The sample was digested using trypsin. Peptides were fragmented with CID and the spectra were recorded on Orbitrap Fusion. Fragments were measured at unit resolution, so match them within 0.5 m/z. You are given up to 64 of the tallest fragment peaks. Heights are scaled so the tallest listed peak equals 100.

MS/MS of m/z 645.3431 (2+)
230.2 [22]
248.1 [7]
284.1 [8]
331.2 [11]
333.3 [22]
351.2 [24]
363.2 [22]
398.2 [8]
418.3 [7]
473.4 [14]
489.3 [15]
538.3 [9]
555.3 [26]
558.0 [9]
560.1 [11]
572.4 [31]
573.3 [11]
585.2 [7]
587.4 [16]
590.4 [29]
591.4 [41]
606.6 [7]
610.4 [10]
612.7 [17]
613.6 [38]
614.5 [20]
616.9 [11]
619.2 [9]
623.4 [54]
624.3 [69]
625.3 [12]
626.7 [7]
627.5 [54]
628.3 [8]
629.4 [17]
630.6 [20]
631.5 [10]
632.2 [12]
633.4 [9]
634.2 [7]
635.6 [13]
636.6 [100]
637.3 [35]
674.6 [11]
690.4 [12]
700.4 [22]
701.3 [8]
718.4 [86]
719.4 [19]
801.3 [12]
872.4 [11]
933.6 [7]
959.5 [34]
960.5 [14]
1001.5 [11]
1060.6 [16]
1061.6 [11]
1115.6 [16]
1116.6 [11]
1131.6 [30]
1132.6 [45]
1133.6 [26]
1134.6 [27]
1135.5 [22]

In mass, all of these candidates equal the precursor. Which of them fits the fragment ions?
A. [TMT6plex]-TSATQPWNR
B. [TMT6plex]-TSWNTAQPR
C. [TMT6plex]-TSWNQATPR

A
Tally of matched b and y ions: 12 for A, 7 for B and 7 for C.

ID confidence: firm
Fragment annotation:
572.4	y4+
700.4	y5+
801.3	y6+
872.4	y7+
959.5	y8+
331.2	b1+
418.3	b2+
489.3	b3+
590.4	b4+
718.4	b5+
1001.5	b7+
1115.6	b8+
555.3	y4-NH3+
690.4	a5+
636.6	prec-H2O++
637.3	prec-NH3++
573.3	y4+ iso1
719.4	b5+ iso1
960.5	y8+ iso1
1116.6	b8+ iso1